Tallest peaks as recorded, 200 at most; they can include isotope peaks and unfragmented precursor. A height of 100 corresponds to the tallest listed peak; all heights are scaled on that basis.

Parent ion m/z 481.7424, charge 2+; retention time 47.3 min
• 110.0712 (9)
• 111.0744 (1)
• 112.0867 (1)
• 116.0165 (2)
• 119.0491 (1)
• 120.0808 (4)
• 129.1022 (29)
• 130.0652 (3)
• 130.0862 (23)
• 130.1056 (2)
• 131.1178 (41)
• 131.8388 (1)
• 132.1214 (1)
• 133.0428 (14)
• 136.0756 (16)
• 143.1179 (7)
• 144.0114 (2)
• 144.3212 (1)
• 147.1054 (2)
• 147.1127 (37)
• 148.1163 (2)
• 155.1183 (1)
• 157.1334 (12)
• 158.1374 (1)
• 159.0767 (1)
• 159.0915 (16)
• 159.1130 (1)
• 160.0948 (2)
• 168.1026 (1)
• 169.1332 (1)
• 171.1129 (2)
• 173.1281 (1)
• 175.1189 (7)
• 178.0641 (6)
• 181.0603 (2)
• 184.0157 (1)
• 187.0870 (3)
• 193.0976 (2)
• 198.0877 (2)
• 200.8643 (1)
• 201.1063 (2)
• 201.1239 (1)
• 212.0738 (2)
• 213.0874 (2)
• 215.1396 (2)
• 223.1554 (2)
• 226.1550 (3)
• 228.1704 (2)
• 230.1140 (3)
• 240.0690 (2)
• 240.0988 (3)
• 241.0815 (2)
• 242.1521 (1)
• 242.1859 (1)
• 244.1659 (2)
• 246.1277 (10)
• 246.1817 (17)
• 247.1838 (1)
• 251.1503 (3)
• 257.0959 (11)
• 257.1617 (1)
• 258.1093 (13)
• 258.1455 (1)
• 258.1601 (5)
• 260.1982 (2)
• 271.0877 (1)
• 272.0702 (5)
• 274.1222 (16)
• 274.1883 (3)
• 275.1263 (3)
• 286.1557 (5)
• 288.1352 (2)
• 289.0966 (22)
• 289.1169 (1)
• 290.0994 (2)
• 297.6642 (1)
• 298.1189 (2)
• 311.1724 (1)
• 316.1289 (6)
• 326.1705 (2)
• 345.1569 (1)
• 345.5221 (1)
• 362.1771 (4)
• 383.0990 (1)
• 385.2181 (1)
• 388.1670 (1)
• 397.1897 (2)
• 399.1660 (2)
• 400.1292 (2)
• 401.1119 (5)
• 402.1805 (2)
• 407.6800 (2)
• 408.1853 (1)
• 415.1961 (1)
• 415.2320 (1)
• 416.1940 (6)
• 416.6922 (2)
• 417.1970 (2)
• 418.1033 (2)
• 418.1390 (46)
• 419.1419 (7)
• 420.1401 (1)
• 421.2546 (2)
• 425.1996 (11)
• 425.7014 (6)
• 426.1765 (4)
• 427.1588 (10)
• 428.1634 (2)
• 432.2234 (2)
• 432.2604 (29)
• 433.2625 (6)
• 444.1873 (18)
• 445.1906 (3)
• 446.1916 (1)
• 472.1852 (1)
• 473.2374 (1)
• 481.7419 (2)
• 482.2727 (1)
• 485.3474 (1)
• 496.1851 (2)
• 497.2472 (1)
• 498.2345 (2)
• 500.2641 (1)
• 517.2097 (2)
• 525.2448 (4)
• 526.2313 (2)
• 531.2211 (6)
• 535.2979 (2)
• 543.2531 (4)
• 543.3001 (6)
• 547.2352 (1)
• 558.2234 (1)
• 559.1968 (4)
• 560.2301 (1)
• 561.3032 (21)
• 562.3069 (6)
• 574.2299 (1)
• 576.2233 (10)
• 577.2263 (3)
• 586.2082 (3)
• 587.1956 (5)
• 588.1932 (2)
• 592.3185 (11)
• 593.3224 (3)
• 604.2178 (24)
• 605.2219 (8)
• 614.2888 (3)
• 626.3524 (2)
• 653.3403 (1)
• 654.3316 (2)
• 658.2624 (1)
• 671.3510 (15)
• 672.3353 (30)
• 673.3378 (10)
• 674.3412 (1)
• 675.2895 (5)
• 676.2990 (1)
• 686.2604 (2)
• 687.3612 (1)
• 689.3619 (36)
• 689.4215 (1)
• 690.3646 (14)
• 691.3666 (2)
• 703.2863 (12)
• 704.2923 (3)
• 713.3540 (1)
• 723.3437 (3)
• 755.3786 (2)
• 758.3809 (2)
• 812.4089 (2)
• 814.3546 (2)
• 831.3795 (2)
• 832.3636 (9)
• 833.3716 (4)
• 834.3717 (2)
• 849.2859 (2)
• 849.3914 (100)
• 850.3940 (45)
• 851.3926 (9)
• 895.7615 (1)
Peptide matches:
1. IC[Carbamidomethyl]QEWVK 99%
Calculated monoisotopic mass: 961.4691 Da | Mass error: +1.2 ppm | Explained intensity: 67% | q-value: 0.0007 | Observed mass: 961.470 Da
Identified fragments: 129.1022 [y(1)-18], 130.0862 [y(1)-17], 130.1056 [y(1)-18 iso1], 133.0428 [imm. C(cam)], 147.1127 [y(1)], 148.1163 [y(1) iso1], 159.0915 [imm. W], 160.0948 [imm. W iso1], 228.1704 [y(2)-18], 230.1140 [int(QE-28)], 240.0988 [int(QE-18)], 246.1277 [a(2)], 246.1817 [y(2)], 247.1838 [y(2) iso1], 258.1093 [int(QE)], 258.1601 [int(WV-28)], 274.1222 [b(2)], 275.1263 [b(2) iso1], 286.1557 [int(WV)], 288.1352 [int(EW-28)], 289.0966 [int(C[Carbamidomethyl]Q)], 290.0994 [int(C[Carbamidomethyl]Q) iso1], 298.1189 [int(EW-18)], 316.1289 [int(EW)], 397.1897 [int(EWV-18)], 400.1292 [int(C[Carbamidomethyl]QE-18)], 402.1805 [b(3)], 415.1961 [int(EWV)], 415.2320 [y(3)-17], 416.1940 [y(6)-18^2+], 416.6922 [y(6)-18^2+ iso1], 417.1970 [y(6)-18^2+ iso2], 418.1390 [int(C[Carbamidomethyl]QE)], 419.1419 [int(C[Carbamidomethyl]QE) iso1], 425.1996 [y(6)^2+], 425.7014 [y(6)^2+ iso1], 426.1765 [int(QEW-18)], 432.2604 [y(3)], 433.2625 [y(3) iso1], 444.1873 [int(QEW)], 445.1906 [int(QEW) iso1], 446.1916 [int(QEW) iso2], 481.7419 [parent^2+], 531.2211 [b(4)], 543.2531 [int(QEWV)], 561.3032 [y(4)], 562.3069 [y(4) iso1], 604.2178 [int(C[Carbamidomethyl]QEW)], 605.2219 [int(C[Carbamidomethyl]QEW) iso1], 671.3510 [y(5)-18], 672.3353 [y(5)-17], 673.3378 [y(5)-17 iso1], 674.3412 [y(5)-17 iso2], 689.3619 [y(5)], 690.3646 [y(5) iso1], 691.3666 [y(5) iso2], 831.3795 [y(6)-18], 832.3636 [y(6)-17], 833.3716 [y(6)-17 iso1], 834.3717 [y(6)-17 iso2], 849.3914 [y(6)], 850.3940 [y(6) iso1], 851.3926 [y(6) iso2]

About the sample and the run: The protein sample was treated with trypsin for digestion. Data were collected with HCD fragmentation on Orbitrap Exploris 480.